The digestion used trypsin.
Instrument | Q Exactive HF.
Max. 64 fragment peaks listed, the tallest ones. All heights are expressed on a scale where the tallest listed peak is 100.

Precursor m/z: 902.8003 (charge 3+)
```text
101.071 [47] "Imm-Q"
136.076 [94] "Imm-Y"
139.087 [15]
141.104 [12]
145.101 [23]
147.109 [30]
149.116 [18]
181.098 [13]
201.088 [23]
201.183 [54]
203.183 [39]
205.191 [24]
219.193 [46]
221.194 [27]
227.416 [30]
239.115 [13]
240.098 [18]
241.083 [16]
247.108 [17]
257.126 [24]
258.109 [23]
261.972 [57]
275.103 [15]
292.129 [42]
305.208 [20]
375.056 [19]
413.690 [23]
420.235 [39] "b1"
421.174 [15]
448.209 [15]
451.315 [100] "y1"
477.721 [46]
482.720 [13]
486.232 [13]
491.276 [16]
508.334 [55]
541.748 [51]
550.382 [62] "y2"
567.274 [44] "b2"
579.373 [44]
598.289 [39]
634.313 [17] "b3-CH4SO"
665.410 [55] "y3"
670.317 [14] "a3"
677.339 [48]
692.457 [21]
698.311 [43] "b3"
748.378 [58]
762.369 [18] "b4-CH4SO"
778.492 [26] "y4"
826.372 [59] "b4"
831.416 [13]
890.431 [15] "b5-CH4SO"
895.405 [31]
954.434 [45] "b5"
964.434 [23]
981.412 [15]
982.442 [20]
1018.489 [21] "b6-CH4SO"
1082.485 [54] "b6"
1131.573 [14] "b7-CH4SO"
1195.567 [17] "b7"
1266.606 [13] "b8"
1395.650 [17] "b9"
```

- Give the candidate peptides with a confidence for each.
  1) [iTRAQ8plex]-DM[Oxidation]MQQQLAEYQELLDVK[iTRAQ8plex] | 95%